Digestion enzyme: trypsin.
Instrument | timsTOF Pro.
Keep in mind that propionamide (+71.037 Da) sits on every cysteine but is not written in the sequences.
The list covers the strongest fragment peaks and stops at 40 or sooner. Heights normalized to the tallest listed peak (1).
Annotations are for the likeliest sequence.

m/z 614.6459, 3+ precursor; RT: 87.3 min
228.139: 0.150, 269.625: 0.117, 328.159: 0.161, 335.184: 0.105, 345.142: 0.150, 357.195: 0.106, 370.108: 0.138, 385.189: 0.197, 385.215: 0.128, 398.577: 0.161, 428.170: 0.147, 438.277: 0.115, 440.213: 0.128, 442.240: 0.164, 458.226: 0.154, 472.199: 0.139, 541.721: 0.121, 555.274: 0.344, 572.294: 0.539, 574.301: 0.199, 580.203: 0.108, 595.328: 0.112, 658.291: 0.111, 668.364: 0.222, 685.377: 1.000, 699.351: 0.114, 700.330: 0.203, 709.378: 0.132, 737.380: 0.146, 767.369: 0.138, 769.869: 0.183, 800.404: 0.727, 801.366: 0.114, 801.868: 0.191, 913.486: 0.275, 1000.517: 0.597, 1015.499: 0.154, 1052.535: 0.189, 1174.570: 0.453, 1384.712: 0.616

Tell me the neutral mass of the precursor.
1840.916 Da; that is (m/z − 1.00728) times 3.

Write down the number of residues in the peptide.
The peptide has 15 residues.

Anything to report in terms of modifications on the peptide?
No modification to report.

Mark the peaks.
- y(4), 572.294
- y(5) +I, 685.377
- y(6) +D, 800.404
- y(7) +L, 913.486
- y(8) +S, 1000.517
- y(9) +C, 1174.570
- y(11) +PL, 1384.712
- b(2) +NI, 228.139
- b(4) +TE, 458.226
- b(5) +P, 555.274
- b(6) +L, 668.364
- b(4)-H2O, 440.213
- int(PLC), 385.189
- int(PLCSLD), 700.330

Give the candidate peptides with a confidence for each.
1. NITEPLCSLDINWPR (near certain, 99%)

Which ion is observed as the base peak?
The signal at m/z 685.377 corresponds to y(5), namely the last 5 residues (INWPR), charge 1+.

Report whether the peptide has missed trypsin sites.
It has none.